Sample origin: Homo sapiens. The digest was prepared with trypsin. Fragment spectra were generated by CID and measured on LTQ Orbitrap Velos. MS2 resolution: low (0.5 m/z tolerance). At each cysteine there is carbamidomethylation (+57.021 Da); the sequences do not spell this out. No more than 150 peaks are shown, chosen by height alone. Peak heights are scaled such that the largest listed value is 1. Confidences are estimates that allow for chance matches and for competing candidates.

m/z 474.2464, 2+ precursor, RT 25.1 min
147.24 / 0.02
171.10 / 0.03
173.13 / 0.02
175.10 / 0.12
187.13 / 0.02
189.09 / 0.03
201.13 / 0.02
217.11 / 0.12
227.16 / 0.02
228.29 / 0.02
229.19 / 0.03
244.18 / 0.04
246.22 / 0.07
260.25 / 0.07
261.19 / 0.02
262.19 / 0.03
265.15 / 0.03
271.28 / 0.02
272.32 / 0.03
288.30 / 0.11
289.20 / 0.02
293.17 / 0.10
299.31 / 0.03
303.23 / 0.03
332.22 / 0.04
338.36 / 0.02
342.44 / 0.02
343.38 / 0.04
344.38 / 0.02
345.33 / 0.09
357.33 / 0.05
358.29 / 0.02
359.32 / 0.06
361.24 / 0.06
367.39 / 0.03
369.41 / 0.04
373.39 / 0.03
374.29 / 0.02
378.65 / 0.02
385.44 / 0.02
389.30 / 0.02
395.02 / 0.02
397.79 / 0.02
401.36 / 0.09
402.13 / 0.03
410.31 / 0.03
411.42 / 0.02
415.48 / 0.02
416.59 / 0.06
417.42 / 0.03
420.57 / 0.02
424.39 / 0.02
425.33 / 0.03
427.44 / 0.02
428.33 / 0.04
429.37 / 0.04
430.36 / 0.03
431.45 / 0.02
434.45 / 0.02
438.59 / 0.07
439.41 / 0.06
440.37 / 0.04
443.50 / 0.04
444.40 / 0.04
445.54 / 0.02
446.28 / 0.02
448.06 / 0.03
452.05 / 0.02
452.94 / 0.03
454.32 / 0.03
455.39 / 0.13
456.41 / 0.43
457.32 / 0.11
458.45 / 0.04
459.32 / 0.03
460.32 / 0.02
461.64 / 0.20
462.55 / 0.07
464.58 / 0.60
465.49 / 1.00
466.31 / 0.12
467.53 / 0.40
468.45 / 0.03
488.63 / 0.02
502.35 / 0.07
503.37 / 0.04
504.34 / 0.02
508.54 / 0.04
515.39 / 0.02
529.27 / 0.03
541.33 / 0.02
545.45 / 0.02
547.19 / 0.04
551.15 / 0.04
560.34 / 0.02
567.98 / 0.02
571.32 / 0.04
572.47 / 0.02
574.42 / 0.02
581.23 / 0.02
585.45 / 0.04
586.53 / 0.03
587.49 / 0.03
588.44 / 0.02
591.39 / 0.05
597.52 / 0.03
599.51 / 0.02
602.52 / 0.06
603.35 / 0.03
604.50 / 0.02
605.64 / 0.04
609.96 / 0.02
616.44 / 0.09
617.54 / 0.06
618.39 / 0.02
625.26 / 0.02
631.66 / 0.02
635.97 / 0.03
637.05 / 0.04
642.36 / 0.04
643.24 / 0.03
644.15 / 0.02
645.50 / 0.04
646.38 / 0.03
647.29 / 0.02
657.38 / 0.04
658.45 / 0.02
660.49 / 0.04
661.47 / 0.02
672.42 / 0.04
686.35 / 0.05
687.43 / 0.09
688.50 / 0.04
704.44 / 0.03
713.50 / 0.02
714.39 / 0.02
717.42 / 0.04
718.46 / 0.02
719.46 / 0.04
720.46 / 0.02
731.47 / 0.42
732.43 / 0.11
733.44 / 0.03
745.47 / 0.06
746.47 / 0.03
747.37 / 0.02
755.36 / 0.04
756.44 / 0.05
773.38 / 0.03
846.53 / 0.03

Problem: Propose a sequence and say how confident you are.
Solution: TDDNTLIR
Estimated probability: 99%
Could also be: none found

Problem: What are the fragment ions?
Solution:
175.10,y1
189.09,a2
217.11,b2
288.30,y2
332.22,b3
401.36,y3
446.28,b4
465.49,parent-H2O++
502.35,y4
529.27,b5-H2O
616.44,y5
642.36,b6-H2O
731.47,y6
732.43,y6 iso1
756.44,b7-NH3
773.38,b7
846.53,y7

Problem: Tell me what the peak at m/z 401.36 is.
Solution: At m/z 401.36 the ion is y3, which denotes the last 3 residues (LIR), charge 1+.

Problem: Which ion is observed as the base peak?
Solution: The signal at m/z 465.49 is annotated parent-H2O++: the whole peptide after loss of water.

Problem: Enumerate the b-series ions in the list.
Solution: b2, b3, b4 and b7.